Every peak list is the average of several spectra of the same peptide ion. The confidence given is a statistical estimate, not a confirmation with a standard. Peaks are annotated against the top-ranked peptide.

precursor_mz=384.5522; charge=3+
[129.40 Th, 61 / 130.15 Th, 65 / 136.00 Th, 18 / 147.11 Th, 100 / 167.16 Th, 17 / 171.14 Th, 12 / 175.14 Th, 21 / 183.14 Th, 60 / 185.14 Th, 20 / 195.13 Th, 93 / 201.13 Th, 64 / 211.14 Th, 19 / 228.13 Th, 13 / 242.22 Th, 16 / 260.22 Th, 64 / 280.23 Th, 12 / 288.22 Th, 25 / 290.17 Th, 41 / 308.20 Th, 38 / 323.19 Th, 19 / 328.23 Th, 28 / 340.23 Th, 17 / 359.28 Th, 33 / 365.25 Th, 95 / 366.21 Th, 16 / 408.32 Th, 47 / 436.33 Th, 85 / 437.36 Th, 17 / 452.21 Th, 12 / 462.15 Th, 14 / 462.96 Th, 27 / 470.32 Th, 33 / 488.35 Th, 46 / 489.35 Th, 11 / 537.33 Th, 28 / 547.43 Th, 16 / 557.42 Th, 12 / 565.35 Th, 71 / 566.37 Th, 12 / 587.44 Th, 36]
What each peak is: y1 +K (147.11); y2 +I (260.22); y3 +V (359.28); y4 +E (488.35); y5 +V (587.44); b2 +HG (195.13); b3 +I (308.20); b4 +G (365.25); b4(2+) (183.14); b5 +A (436.33); b6 +E (565.35); y2-H2O (242.22); b3-H2O (290.17); a2 (167.16); a3 (280.23); b4 13C (366.21); b5 13C (437.36); y4 13C (489.35); b6 13C (566.37)
Assignment: HGIGAEVEVIK
Estimated probability: 99%
PTMs: none; Calculated mass: 1150.6346 Da; Bond coverage: 9 of 10

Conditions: Source species: Zea mays. Fragmentation mode: HCD. MS2 resolution: low (0.5 m/z tolerance).